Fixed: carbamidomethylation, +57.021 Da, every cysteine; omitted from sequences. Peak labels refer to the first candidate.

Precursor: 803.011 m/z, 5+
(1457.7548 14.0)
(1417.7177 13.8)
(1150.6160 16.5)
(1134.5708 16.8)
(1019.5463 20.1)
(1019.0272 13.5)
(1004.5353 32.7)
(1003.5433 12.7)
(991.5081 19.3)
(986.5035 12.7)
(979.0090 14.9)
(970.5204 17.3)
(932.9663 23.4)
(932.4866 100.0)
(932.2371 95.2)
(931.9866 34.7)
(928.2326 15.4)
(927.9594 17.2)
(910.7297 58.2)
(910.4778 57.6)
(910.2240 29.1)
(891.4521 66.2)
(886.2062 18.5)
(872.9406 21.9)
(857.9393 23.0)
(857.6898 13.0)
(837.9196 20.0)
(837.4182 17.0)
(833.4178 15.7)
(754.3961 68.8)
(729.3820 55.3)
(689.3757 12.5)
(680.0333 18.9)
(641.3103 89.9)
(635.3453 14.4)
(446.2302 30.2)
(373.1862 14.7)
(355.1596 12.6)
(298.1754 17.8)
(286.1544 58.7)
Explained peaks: y(6)+ = 641.31 | y(7)+ = 754.40 | y(8)+ = 891.45 | y(8)++ = 446.23 | y(9)+ = 1004.54 | y(13)+ = 1457.75 | y(13)++ = 729.38 | y(15)++ = 837.42 | y(16)++ = 872.94 | y(18)++ = 986.50 | b(2)+ = 286.15 | b(3)+ = 373.19 | int SPL = 298.18 | int EPQ = 355.16 | y(15)++ M+1 = 837.92
Suggested sequence: VWSPLVTEEGKRHPYKMNLASEPQEVLHIGSAHNR picked at isotope +1
P(correct): 0.75
Alternative assignments: VWSPLVTEEGKRHPYKMN[Deamidated]LASEPQEVLHIGSAHNR, probability 0.15
Protein's organism: Homo sapiens

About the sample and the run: The origin of the sample is Homo sapiens. Recorded for this sample: clinical group: rheumatoid arthritis; material: CD14+ monocytes; method: LC-MS/MS Q Exactive. Enzyme used for proteolysis: trypsin. Tandem mass spectra were obtained by HCD.